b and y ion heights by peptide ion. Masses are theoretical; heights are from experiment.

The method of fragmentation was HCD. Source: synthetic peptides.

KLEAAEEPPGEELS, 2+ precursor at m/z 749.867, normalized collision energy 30
106.050 4 y1
219.134 21 y2
242.186 4 b2
348.177 3 y3
371.229 9 b3
434.724 6 b8^2
442.266 8 b4
483.251 3 b9^2
511.761 4 b10^2
513.303 10 b5
576.283 16 b11^2
631.293 11 y6
640.804 15 b12^2
642.346 19 b6
697.346 4 b13^2
728.346 74 y7
771.388 100 b7
868.441 21 b8
1022.515 13 b10
1151.558 25 b11
1280.600 52 b12

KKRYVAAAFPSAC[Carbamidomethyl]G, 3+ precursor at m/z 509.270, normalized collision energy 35
129.102 21 b2^2
236.070 94 y2
307.107 6 y3
373.737 1 b6^2
409.256 4 b7^2
444.774 27 b8^2
491.192 2 y5
518.309 100 b9^2
566.835 12 b10^2
610.351 17 b11^2
645.870 19 b12^2
746.467 1 b6
817.504 2 b7
888.541 9 b8
1035.610 17 b9

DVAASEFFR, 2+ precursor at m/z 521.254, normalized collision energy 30
175.119 6 y1
215.103 62 b2
286.140 30 b3
322.187 4 y2
343.169 2 y5^2
357.177 5 b4
469.256 12 y3
598.298 9 y4
685.330 46 y5
756.367 44 y6
827.405 100 y7

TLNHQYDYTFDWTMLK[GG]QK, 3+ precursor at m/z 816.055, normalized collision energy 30
147.113 14 y1
215.139 16 b2
275.171 14 y2
436.698 11 b7^2
466.241 7 b4
517.309 58 y3
568.754 18 b9^2
594.299 24 b5
630.393 60 y4
699.802 11 b11^2
757.363 24 b6
761.434 73 y5
792.841 7 b12^2
862.482 100 y6
872.390 50 b7
1035.453 35 b8
1048.561 35 y7
1136.501 28 b9
1163.588 24 y8
1310.656 12 y9
1398.596 38 b11

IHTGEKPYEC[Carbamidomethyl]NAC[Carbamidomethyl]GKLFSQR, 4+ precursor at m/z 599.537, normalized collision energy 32
175.119 9 y1
251.150 97 b2
303.178 2 y2
325.685 2 y5^2
352.198 11 b3
389.732 4 y6^2
390.210 22 y3
409.219 1 b4
418.243 5 y7^2
463.740 2 b8^2
498.258 8 y8^2
533.777 5 y9^2
537.278 64 y4
577.264 22 y14^3
582.596 3 b15^3
590.798 11 y10^2
608.277 3 b10^2
619.963 9 y15^3
620.291 13 b16^3
650.362 56 y5
670.814 19 y11^2
681.984 15 y17^3
700.817 3 b12^2
715.667 100 y18^3
735.335 16 y12^2
761.353 6 y19^3
778.457 5 y6
780.832 2 b13^2
809.343 4 b14^2
816.867 19 y13^2
835.478 18 y7
865.393 67 y14^2
926.473 2 b8
929.440 6 y15^2
929.932 3 b16^2
995.509 13 y8
1022.472 3 y17^2
1066.546 5 y9
1180.589 2 y10
1340.620 2 y11

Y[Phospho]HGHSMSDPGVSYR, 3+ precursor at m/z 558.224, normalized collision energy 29
175.119 4 y1
288.092 5 b4^2
331.608 20 b5^2
338.182 2 y2
339.682 61 y6^2
381.096 13 b2
397.128 8 b6^2
397.196 2 y7^2
425.214 18 y3
438.117 3 b3
440.644 10 b7^2
498.158 52 b8^2
524.283 11 y4
546.684 1 b9^2
575.176 19 b4
581.304 38 y5
662.208 12 b5
678.357 100 y6
793.249 3 b6
793.384 6 y7
880.416 10 y8
995.308 25 b8
1011.456 2 y9
1098.488 1 y10
1149.382 1 b10

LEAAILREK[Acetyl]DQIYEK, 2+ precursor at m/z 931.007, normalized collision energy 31
147.113 30 y1
243.134 20 b2
276.155 29 y2
314.171 26 b3
385.208 26 b4
439.219 79 y3
498.292 7 b5
552.303 6 y4
655.359 23 b11^2
680.361 28 y5
711.901 11 b12^2
809.944 25 y13^2
896.520 10 b8
1066.625 11 b9
1181.652 100 b10
1309.711 52 b11
1363.722 14 y10
1422.795 58 b12
1585.858 25 b13
1714.901 10 b14

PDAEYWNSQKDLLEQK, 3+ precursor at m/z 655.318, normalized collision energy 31
147.113 38 y1
213.087 100 b2
275.171 42 y2
284.124 45 b3
404.214 23 y3
413.167 42 b4
437.256 5 y7^2
501.285 2 y8^2
517.298 20 y4
544.801 9 y9^2
576.230 27 b5
601.822 15 y10^2
610.273 2 b10^2
630.382 20 y5
667.786 18 b11^2
694.862 24 y11^2
724.328 6 b12^2
745.409 25 y6
762.309 12 b6
776.394 33 y12^2
840.915 14 y13^2
845.391 2 b14^2
873.504 19 y7
876.434 33 y14^2
933.947 41 y15^2
963.384 3 b8
1001.563 6 y8
1088.595 13 y9
1202.638 12 y10
1334.565 1 b11
1388.717 6 y11
1447.649 1 b12
1551.780 2 y12

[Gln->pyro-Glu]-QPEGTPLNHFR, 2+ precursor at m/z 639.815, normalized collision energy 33
175.119 9 y1
209.092 18 b2
322.187 13 y2
338.135 15 b3
343.690 1 y5^2
392.217 33 y6^2
395.156 7 b4
442.741 4 y7^2
459.246 14 y3
471.251 2 y8^2
496.204 13 b5
573.289 19 y4
686.373 8 y5
783.426 100 y6
884.474 3 y7
941.495 5 y8
957.442 1 b9
1070.538 3 y9

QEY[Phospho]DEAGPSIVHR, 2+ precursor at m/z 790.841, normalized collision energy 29
175.119 25 y1
258.108 10 b2
312.178 31 y2
411.246 34 y3
483.262 4 y9^2
524.330 5 y4
611.362 5 y5
616.165 4 b4
662.290 5 y11^2
708.415 55 y6
745.208 3 b5
765.437 100 y7
836.474 51 y8
965.516 23 y9
1080.543 16 y10
1323.573 15 y11